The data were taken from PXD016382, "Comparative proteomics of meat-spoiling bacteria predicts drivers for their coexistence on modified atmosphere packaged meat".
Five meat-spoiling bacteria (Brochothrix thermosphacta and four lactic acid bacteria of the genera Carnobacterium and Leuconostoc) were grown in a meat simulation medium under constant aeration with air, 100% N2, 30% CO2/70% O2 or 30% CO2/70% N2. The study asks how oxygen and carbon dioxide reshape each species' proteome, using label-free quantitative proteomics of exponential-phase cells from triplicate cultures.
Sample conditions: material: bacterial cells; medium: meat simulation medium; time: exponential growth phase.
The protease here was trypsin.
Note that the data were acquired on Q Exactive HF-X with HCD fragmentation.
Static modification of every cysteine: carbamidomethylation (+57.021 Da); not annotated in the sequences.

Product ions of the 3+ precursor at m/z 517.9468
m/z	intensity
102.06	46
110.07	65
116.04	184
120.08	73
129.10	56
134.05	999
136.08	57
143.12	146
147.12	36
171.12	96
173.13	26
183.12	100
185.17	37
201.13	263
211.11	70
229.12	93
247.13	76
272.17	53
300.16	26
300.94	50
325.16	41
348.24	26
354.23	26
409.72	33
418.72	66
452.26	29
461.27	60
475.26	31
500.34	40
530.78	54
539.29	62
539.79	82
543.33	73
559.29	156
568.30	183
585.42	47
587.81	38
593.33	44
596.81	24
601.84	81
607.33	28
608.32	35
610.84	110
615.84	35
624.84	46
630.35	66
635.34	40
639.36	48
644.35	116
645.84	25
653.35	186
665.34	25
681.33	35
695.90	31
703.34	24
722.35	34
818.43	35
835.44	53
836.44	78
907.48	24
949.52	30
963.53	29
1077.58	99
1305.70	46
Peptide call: EVNKIDHLEGLGLD, 99%
Theoretical neutral mass: 1550.7940 Da
Error: +15.8 ppm
Share of listed intensity explained: 66%
Bonds covered: 8 of 13
Order taken from the database: E1-V2, N3-H7
Assignments:
ion	m/z
a1	102.06
imm. H	110.07
y1-18	116.04
y1	134.05
internal-GL-28	143.12
internal-GL	171.12
a2	201.13
b2-18	211.11
b2	229.12
y2	247.13
internal-LEG	300.16
b3-18	325.16
b7-18^2	409.72
b7^2	418.72
b8^2	475.26
b9-18^2	530.78
b9^2	539.79
b10-18^2	559.29
b10^2	568.30
b11-18^2	615.84
b11^2	624.84
b12-18^2	644.35
b12^2	653.35
b7-18	818.43
y8-18	835.44
b7	836.44
b8	949.52
b12	1305.70